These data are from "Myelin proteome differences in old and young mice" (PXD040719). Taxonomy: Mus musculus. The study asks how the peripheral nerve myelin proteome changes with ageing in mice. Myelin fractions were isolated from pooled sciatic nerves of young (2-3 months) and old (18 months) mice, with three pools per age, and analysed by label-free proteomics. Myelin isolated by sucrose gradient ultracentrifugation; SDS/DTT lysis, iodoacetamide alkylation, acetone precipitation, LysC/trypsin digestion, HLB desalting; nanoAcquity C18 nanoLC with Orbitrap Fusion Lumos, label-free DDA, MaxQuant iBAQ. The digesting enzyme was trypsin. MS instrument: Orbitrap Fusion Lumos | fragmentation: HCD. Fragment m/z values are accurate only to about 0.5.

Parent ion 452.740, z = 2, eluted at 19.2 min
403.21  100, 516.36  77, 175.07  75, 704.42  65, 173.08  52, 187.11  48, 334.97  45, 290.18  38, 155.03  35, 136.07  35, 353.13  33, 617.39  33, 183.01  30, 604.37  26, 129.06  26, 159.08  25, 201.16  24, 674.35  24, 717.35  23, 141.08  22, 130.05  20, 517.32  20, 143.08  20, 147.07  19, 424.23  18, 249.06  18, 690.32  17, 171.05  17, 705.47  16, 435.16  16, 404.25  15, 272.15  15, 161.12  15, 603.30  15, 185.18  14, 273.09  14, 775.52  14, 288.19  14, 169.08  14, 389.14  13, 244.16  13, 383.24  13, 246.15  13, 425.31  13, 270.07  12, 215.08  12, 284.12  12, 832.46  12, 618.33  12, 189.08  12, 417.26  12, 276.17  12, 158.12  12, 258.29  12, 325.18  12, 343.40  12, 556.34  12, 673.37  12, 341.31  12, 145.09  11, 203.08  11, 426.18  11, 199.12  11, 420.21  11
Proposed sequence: EASTLIDR
How sure: 0.99
Other possibilities: -
Modified residues: none
Theoretical neutral mass: 903.4662 Da
Matched intensity: 46%
Bonds covered: 7 of 7
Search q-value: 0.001
Species: Mus musculus
Peak annotations:
403.21  100 y3, 516.36  77 y4, 175.07  75 y1, 704.42  65 y6, 173.08  52 a2, 187.11  48 none, 334.97  45 none, 290.18  38 y2, 155.03  35 none, 136.07  35 none, 353.13  33 y6^2, 617.39  33 y5, 183.01  30 b2-H2O, 604.37  26 none, 129.06  26 none, 159.08  25 none, 201.16  24 b2, 674.35  24 none, 717.35  23 none, 141.08  22 none, 130.05  20 none, 517.32  20 y4+i, 143.08  20 none, 147.07  19 none, 424.23  18 none, 249.06  18 none, 690.32  17 none, 171.05  17 none, 705.47  16 y6+i, 435.16  16 none, 404.25  15 y3+i, 272.15  15 y2-H2O, 161.12  15 none, 603.30  15 none, 185.18  14 none, 273.09  14 none, 775.52  14 y7, 288.19  14 b3, 169.08  14 none, 389.14  13 b4, 244.16  13 none, 383.24  13 none, 246.15  13 none, 425.31  13 none, 270.07  12 b3-H2O, 215.08  12 none, 284.12  12 none, 832.46  12 none, 618.33  12 y5+i, 189.08  12 none, 417.26  12 none, 276.17  12 none, 158.12  12 y1-NH3, 258.29  12 none, 325.18  12 none, 343.40  12 none, 556.34  12 none, 673.37  12 none, 341.31  12 none, 145.09  11 none, 203.08  11 none, 426.18  11 none, 199.12  11 none, 420.21  11 none